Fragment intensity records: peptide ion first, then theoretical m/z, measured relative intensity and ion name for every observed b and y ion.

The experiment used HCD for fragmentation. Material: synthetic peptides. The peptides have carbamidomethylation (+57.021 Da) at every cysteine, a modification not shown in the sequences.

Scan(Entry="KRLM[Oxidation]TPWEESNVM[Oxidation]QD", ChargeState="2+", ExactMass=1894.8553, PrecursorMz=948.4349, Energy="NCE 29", ions=[(262.103, 39.26, "y2+"), (285.203, 8.57, "b2+"), (409.139, 100.00, "y3+"), (508.207, 10.86, "y4+"), (529.776, 3.16, "b8++"), (545.323, 13.07, "b4+"), (594.298, 5.95, "b9++"), (622.250, 4.06, "y5+"), (637.814, 7.06, "b10++"), (646.370, 26.29, "b5+"), (694.835, 36.96, "b11++"), (709.282, 5.95, "y6+"), (744.369, 46.92, "b12++"), (817.887, 44.51, "b13++"), (838.325, 7.97, "y7+"), (881.916, 26.61, "b14++"), (929.503, 19.46, "b7+"), (1058.545, 26.03, "b8+"), (1187.588, 17.35, "b9+"), (1250.499, 9.23, "y10+"), (1274.620, 6.17, "b10+"), (1388.663, 11.02, "b11+"), (1487.731, 11.55, "b12+")])

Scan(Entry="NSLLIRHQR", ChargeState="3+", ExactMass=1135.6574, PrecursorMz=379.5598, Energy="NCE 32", ions=[(175.119, 61.72, "y1+"), (202.082, 5.71, "b2+"), (298.672, 10.42, "y4++"), (303.178, 7.36, "y2+"), (315.166, 2.37, "b3+"), (355.214, 53.32, "y5++"), (411.756, 100.00, "y6++"), (440.236, 17.65, "y3+"), (468.299, 32.10, "y7++"), (511.815, 26.17, "y8++")])

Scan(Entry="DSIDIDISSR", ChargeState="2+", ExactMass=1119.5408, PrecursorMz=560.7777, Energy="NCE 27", ions=[(175.119, 2.04, "y1+"), (203.066, 16.63, "b2+"), (262.151, 3.47, "y2+"), (316.150, 7.75, "b3+"), (349.183, 16.09, "y3+"), (431.177, 25.68, "b4+"), (459.748, 8.09, "y8++"), (462.267, 15.37, "y4+"), (503.264, 0.56, "y9++"), (544.261, 4.61, "b5+"), (577.294, 58.01, "y5+"), (659.288, 2.99, "b6+"), (690.378, 37.13, "y6+"), (805.405, 100.00, "y7+"), (918.489, 14.81, "y8+")])

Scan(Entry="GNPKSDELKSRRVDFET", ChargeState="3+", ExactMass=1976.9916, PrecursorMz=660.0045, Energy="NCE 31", ions=[(120.066, 7.20, "y1+"), (172.072, 25.42, "b2+"), (396.177, 2.60, "y3+"), (569.304, 5.04, "y9++"), (599.278, 2.67, "b6+"), (625.846, 12.99, "y10++"), (690.367, 16.35, "y11++"), (747.881, 11.42, "y12++"), (791.397, 100.00, "y13++"), (855.444, 30.96, "y14++"), (903.971, 99.35, "y15++"), (922.474, 2.22, "y7+")])

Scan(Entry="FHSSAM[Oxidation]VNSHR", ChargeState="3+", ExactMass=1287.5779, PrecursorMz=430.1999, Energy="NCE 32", ions=[(156.593, 3.92, "y2++"), (175.119, 33.15, "y1+"), (200.109, 4.74, "y3++"), (285.135, 69.53, "b2+"), (306.664, 3.78, "y5++"), (312.178, 16.63, "y2+"), (339.139, 6.55, "b6++"), (372.167, 8.13, "b3+"), (380.182, 5.54, "y6++"), (399.210, 60.50, "y3+"), (415.701, 6.07, "y7++"), (459.199, 5.19, "b4+"), (502.733, 9.65, "y9++"), (513.253, 100.00, "y4+"), (530.236, 52.69, "b5+"), (571.262, 2.38, "y10++"), (612.321, 45.70, "y5+"), (677.271, 21.88, "b6+"), (759.357, 5.86, "y6+"), (776.340, 3.24, "b7+"), (830.394, 3.67, "y7+")])

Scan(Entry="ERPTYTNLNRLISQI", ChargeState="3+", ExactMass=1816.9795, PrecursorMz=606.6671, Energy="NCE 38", ions=[(132.102, 40.82, "y1+"), (260.160, 7.57, "y2+"), (286.151, 26.37, "b2+"), (347.193, 6.38, "y3+"), (484.251, 19.30, "b4+"), (488.248, 5.36, "b8++"), (623.320, 100.00, "b10++"), (647.315, 21.19, "b5+"), (679.862, 42.16, "b11++"), (736.404, 31.74, "b12++"), (748.362, 7.65, "b6+"), (779.920, 27.29, "b13++"), (843.505, 14.12, "y7+"), (843.950, 24.68, "b14++"), (862.405, 26.61, "b7+"), (1089.532, 4.93, "b9+")])

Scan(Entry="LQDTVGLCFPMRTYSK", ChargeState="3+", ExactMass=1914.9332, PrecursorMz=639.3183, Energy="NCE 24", ions=[(147.113, 6.74, "y1+"), (234.145, 1.77, "y2+"), (242.150, 22.47, "b2+"), (357.177, 5.32, "b3+"), (458.225, 2.98, "b4+"), (515.263, 2.02, "y8++"), (557.293, 3.09, "b5+"), (595.278, 4.94, "y9++"), (614.314, 3.55, "b6+"), (651.820, 2.98, "y10++"), (680.331, 26.61, "y11++"), (729.865, 14.12, "y12++"), (780.389, 20.08, "y13++"), (785.397, 1.67, "y6+"), (837.903, 100.00, "y14++"), (882.450, 3.88, "y7+"), (885.421, 1.93, "b15++"), (901.932, 10.24, "y15++")])

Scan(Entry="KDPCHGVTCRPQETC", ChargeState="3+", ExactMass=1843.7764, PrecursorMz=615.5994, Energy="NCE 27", ions=[(179.048, 100.00, "y1+"), (244.129, 19.45, "b2+"), (280.096, 40.87, "y2+"), (319.639, 12.52, "b5++"), (348.150, 21.61, "b6++"), (397.684, 35.50, "b7++"), (409.139, 3.21, "y3+"), (448.208, 9.82, "b8++"), (501.213, 4.60, "b4+"), (526.218, 3.32, "y8++"), (528.224, 3.75, "b9++"), (604.263, 21.08, "y10++"), (606.274, 19.52, "b10++"), (634.250, 12.54, "y5+"), (638.271, 10.02, "b5+"), (654.800, 3.69, "b11++"), (672.793, 9.98, "y11++"), (695.293, 5.01, "b6+"), (718.830, 18.71, "b12++"), (752.808, 3.52, "y12++"), (783.351, 71.00, "b13++"), (790.351, 4.32, "y6+"), (794.361, 5.22, "b7+"), (801.335, 98.97, "y13++"), (833.875, 91.26, "b14++"), (858.848, 37.16, "y14++"), (950.382, 10.64, "y7+"), (1051.430, 32.93, "y8+"), (1150.498, 3.72, "y9+"), (1207.519, 9.77, "y10+"), (1344.578, 1.49, "y11+")])

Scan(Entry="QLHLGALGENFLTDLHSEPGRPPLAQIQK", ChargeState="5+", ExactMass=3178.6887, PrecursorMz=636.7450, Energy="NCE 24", ions=[(147.113, 2.91, "y1+"), (242.150, 3.97, "b2+"), (275.171, 0.76, "y2+"), (310.679, 3.85, "b6++"), (367.221, 7.93, "b7++"), (379.209, 1.97, "b3+"), (395.732, 5.38, "b8++"), (460.253, 13.40, "b9++"), (474.268, 0.68, "y13+++"), (492.293, 1.98, "b4+"), (517.275, 17.88, "b10++"), (519.955, 4.86, "y14+++"), (549.314, 2.88, "b5+"), (557.649, 14.15, "y15+++"), (590.809, 15.72, "b11++"), (595.992, 10.54, "y16+++"), (602.862, 9.04, "y11++"), (620.352, 22.41, "b6+"), (629.674, 68.75, "y17+++"), (647.351, 4.43, "b12++"), (667.369, 100.00, "y18+++"), (667.383, 100.00, "y12++"), (710.899, 5.84, "y13++"), (716.392, 44.73, "y19+++"), (733.436, 13.43, "b7+"), (754.406, 38.55, "y20+++"), (779.428, 5.08, "y14++"), (790.457, 8.70, "b8+"), (797.420, 6.07, "y21+++"), (816.427, 16.81, "y22+++"), (919.500, 8.51, "b9+"), (944.008, 2.53, "y17++"), (1000.550, 1.80, "y18++"), (1033.542, 4.57, "b10+")])

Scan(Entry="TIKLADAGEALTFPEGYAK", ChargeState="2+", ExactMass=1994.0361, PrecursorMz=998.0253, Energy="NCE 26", ions=[(147.113, 7.08, "y1+"), (215.139, 9.01, "b2+"), (218.150, 9.40, "y2+"), (343.234, 14.88, "b3+"), (381.213, 3.81, "y3+"), (438.235, 17.97, "y4+"), (456.318, 40.80, "b4+"), (527.355, 23.35, "b5+"), (567.277, 2.06, "y5+"), (642.382, 32.37, "b6+"), (664.330, 100.00, "y6+"), (713.419, 17.75, "b7+"), (770.441, 2.41, "b8+"), (811.398, 30.66, "y7+"), (890.959, 77.20, "y17++"), (899.483, 13.33, "b9+"), (912.446, 39.72, "y8+"), (970.520, 18.75, "b10+"), (1025.530, 22.52, "y9+"), (1083.604, 16.28, "b11+"), (1096.567, 29.13, "y10+"), (1184.652, 13.43, "b12+"), (1225.610, 11.40, "y11+"), (1282.631, 51.66, "y12+"), (1331.721, 26.27, "b13+"), (1353.668, 43.09, "y13+"), (1468.695, 42.90, "y14+"), (1539.733, 46.02, "y15+"), (1557.816, 3.90, "b15+"), (1614.837, 2.64, "b16+"), (1652.817, 32.23, "y16+"), (1777.901, 3.01, "b17+"), (1780.912, 2.23, "y17+")])